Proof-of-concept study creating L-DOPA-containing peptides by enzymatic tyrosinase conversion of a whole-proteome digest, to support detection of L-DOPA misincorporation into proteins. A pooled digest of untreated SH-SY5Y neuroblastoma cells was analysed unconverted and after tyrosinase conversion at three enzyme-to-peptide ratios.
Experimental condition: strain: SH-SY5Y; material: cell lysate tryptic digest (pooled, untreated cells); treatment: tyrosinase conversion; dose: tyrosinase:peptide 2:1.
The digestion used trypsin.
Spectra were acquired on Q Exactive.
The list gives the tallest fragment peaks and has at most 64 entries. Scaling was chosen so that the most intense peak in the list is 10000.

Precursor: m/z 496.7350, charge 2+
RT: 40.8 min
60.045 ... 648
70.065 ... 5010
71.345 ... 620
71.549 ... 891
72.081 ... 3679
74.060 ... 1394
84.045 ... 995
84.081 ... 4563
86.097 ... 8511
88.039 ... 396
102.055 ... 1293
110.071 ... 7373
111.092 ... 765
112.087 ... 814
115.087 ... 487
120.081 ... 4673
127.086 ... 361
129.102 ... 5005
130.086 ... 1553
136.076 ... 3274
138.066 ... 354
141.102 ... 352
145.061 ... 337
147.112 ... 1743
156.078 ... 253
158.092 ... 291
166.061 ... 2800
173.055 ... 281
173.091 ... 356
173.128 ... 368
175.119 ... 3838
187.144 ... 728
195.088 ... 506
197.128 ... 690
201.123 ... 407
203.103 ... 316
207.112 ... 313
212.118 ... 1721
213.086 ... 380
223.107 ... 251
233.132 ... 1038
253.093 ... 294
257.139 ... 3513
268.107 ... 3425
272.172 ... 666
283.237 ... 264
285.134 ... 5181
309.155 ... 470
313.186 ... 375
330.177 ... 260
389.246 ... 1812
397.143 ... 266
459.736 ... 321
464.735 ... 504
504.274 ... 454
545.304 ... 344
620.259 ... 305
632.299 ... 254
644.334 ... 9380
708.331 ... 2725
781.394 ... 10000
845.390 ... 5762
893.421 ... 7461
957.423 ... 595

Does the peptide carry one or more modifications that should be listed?
Yes, list oxidation on M4.

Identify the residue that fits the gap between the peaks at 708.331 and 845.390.
Gap of 137.059 observed, consistent with residue mass 137.059 for histidine (H).

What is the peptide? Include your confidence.
FHGM[+15.9949]DLTR, probability 99%

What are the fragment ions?
74.060 = imm T, 86.097 = imm L/I, 88.039 = imm D, 110.071 = imm H, 112.087 = imm R-NH3, 120.081 = imm F, 158.092 = y1-NH3+, 175.119 = y1+, 257.139 = a2+, 285.134 = b2+, 389.246 = y3+, 464.735 = prec-CH4SO++, 504.274 = y4+, 644.334 = y6-CH4SO+, 708.331 = y6+, 781.394 = y7-CH4SO+, 845.390 = y7+

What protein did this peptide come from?
Small ribosomal subunit protein eS1 (RPS3A, P61247), residues 100 to 107.